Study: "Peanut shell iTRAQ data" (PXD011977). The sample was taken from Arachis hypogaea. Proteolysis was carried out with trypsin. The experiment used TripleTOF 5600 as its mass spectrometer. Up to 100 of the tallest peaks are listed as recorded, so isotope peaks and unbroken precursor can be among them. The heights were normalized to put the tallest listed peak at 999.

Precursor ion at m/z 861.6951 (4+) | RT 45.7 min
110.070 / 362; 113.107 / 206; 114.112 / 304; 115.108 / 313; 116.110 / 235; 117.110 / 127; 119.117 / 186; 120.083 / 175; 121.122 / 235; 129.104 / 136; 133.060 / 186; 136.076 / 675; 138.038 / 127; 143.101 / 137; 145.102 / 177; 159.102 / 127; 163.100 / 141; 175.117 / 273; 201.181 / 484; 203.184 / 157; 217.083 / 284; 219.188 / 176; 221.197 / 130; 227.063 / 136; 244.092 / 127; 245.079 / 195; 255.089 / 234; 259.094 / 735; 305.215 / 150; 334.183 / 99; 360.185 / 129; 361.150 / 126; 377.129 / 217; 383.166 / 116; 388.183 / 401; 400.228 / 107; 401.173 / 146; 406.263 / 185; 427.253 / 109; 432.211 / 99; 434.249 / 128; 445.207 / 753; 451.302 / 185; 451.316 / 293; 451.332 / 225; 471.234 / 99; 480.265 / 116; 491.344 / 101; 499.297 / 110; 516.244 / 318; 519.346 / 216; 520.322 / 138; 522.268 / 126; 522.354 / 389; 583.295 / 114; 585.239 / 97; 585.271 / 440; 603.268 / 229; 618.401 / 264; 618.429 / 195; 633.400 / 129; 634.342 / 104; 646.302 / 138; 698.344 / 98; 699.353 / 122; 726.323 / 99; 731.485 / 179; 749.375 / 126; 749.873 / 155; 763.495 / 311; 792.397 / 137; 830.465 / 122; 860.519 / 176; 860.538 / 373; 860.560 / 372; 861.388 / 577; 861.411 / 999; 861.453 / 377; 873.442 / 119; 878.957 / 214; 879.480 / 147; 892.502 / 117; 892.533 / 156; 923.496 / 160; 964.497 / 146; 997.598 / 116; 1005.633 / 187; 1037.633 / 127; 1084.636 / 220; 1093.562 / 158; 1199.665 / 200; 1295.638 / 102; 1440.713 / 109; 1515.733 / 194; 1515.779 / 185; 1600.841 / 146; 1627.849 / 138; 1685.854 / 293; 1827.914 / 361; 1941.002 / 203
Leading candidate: [+304.2054]-TIVIEHSN[+0.9840]DGSGIGAALLAASHSQYLGVDEN
Confidence: highly likely, 95%
Close rivals: n/a
Mass error: +10.3 ppm | Bond coverage: 15 of 30 | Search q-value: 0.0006 | Protein: Phosphotransferase (Ahy_A03g014503, A0A445DXW4) | Protein's organism: Arachis hypogaea
Interpreted peaks:
- 110.070: immonium H
- 113.107: reporter
- 114.112: reporter
- 115.108: reporter
- 116.110: reporter
- 117.110: reporter
- 119.117: reporter
- 121.122: reporter
- 133.060: y1
- 136.076: immonium Y
- 244.092: y2-H2O
- 245.079: y2-NH3
- 305.215: intact tag
- 377.129: y3
- 383.166: ASHS internal
- 406.263: b1
- 491.344: a2
- 499.297: b6++
- 519.346: b2
- 618.401: b3
- 646.302: y6
- 731.485: b4
- 749.375: b12-H2O++
- 749.873: b12-NH3++
- 878.957: b15++
- 997.598: b6
- 1084.636: b7
- 1199.665: b8
- 1440.713: b11-H2O
- 1515.779: b12
- 1685.854: b14
- 1827.914: b16
- 1941.002: b17